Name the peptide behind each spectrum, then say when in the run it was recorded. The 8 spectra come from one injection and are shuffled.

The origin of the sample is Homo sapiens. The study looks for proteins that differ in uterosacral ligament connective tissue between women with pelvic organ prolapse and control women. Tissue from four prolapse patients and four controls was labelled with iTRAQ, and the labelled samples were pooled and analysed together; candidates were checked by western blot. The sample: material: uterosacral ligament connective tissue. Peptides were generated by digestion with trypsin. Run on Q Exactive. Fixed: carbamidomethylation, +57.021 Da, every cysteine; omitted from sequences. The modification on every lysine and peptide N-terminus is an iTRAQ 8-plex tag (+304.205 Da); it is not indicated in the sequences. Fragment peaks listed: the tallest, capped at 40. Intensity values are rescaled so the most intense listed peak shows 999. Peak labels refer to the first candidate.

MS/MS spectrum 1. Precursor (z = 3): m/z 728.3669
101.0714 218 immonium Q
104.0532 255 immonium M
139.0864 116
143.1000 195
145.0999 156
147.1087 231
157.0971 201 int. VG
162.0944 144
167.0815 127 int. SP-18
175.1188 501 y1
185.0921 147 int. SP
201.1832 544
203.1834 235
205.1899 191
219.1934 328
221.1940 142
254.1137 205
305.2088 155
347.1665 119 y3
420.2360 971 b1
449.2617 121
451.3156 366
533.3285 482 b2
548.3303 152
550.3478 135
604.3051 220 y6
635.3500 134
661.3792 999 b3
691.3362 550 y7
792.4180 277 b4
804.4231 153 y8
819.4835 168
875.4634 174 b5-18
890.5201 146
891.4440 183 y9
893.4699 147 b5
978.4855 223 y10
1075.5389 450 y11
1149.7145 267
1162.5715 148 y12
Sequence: DIQMTQSPSSLSASVGDR (confidence 99%)
RT: 43.9 min

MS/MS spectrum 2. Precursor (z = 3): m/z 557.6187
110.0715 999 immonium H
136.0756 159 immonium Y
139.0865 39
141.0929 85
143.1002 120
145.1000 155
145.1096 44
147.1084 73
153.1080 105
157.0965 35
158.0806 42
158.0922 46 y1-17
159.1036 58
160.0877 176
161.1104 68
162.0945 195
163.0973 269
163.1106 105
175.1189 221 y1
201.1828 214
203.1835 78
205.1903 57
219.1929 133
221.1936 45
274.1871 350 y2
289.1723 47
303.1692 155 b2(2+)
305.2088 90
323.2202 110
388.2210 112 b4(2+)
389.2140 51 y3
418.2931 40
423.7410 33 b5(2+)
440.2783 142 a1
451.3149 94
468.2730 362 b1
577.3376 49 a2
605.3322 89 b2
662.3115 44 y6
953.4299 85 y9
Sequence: YHLGAYTGDDVR (confidence 99%)
RT: 37.7 min

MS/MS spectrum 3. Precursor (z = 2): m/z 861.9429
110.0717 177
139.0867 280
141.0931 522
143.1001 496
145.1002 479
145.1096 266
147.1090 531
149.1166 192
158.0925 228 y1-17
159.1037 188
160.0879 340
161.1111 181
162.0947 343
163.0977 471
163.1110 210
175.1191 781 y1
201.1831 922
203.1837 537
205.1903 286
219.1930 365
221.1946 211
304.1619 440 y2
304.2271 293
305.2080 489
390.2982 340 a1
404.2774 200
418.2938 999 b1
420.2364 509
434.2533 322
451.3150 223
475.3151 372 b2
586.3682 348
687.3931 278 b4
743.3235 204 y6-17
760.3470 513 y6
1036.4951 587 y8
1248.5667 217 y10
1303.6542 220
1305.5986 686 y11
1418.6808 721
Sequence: IGPDYIPTEEER (confidence 99%)
RT: 43.4 min

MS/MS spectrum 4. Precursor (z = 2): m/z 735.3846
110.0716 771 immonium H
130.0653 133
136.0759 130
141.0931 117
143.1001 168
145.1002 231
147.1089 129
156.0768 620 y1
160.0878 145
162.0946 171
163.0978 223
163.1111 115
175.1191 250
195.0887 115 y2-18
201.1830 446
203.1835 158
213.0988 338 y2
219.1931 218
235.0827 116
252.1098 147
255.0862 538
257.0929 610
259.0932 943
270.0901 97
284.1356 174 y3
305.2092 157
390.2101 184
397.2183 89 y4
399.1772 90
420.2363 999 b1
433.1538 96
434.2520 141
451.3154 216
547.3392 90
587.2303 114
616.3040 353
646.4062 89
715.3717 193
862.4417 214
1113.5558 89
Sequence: DPPSWSVLAGH (confidence 99%)
RT: 49.5 min

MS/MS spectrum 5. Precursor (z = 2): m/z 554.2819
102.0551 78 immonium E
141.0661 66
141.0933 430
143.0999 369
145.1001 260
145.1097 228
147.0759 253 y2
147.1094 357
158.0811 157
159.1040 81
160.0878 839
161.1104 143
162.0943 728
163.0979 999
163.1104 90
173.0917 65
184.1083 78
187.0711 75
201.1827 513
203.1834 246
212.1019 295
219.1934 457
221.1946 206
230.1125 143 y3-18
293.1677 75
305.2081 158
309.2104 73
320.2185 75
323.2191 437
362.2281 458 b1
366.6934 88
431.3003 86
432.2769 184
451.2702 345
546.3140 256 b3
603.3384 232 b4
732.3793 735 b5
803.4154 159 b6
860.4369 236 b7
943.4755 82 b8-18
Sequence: GPSGEAGTAG (confidence 99%)
RT: 15.9 min

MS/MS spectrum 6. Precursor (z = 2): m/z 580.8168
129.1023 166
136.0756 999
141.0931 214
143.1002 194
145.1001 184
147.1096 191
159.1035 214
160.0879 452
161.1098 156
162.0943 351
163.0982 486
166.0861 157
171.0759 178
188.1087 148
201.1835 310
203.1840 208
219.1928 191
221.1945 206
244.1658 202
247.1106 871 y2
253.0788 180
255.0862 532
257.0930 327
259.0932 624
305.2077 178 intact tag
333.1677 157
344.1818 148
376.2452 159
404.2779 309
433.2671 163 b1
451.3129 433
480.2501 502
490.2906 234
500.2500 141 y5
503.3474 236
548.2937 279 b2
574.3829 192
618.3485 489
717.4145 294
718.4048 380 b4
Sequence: QDLGPVPM (confidence 98%)
RT: 53.3 min

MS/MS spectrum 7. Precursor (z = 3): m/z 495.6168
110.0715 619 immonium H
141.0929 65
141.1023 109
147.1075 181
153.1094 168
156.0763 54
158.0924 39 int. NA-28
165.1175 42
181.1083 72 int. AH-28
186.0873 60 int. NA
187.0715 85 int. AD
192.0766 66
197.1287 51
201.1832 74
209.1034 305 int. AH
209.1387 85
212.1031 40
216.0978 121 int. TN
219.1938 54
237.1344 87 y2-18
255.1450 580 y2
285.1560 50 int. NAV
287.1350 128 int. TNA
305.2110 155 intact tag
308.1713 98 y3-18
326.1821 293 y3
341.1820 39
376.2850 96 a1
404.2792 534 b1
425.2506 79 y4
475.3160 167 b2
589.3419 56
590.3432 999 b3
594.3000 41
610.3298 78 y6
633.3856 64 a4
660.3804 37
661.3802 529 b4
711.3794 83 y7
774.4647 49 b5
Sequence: VADALTNAVAHV (confidence 99%)
RT: 65.7 min

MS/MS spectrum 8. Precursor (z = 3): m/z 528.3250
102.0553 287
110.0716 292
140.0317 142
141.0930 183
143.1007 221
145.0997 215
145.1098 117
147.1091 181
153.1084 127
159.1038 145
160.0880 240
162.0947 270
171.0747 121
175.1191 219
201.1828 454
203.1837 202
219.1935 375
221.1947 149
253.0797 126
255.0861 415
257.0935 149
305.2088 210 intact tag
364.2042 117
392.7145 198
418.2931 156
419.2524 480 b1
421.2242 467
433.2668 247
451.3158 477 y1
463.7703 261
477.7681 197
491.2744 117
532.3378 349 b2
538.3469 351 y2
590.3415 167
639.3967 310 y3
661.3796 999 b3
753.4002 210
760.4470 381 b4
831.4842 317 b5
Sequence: NLQ[Deamidated]VALTSK (confidence 99%)
RT: 44.4 min